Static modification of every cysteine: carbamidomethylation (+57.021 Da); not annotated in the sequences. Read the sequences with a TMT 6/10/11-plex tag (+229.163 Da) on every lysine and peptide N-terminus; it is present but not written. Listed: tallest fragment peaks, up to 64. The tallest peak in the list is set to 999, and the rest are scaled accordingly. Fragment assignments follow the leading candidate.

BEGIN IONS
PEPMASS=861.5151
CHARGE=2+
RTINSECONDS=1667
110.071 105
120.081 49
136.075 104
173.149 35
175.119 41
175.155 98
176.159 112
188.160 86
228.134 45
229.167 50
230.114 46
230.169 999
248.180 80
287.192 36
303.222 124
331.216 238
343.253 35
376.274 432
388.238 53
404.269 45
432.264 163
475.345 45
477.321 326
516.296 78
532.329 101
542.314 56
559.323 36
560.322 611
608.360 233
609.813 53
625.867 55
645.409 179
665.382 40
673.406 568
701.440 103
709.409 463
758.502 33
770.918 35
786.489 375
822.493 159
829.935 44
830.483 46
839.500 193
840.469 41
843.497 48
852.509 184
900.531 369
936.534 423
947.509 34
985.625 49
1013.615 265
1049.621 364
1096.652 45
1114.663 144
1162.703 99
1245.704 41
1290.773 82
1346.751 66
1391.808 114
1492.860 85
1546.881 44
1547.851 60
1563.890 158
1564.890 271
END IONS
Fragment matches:
  376.274 y1 +K
  477.321 y2 +T
  608.360 y3 +M
  709.409 y4 +T
  822.493 y5 +I
  936.534 y6 +N
  1049.621 y7 +I
  1162.703 y8 +I
  1391.808 y10 +TQ
  331.216 b1 +T
  432.264 b2 +T
  560.322 b3 +Q
  673.406 b4 +I
  786.489 b5 +I
  900.531 b6 +N
  1013.615 b7 +I
  1114.663 b8 +T
  1245.704 b9 +M
  1346.751 b10 +T
  542.314 b3-18
  1096.652 b8-18
  303.222 a1
  404.269 a2
  532.329 a3
  645.409 a4
  985.625 a7
  852.509 precursor-18(2+)
  228.134 int(IN)
  230.114 int(TQ)
  230.169 intact tag
Possible sequences:
  TTQIINITMTK (99%)
PTMs: only the fixed ones | Theoretical neutral mass: 1721.0163 Da | Order taken from the database: none

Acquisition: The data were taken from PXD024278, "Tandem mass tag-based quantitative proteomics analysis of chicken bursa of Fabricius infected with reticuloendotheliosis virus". The sample material stems from Gallus gallus. Experimental condition: strain: specific-pathogen-free chicken; material: bursa of Fabricius; fraction: 5. Protease: trypsin. Fragment spectra were generated by HCD and measured on Q Exactive Plus.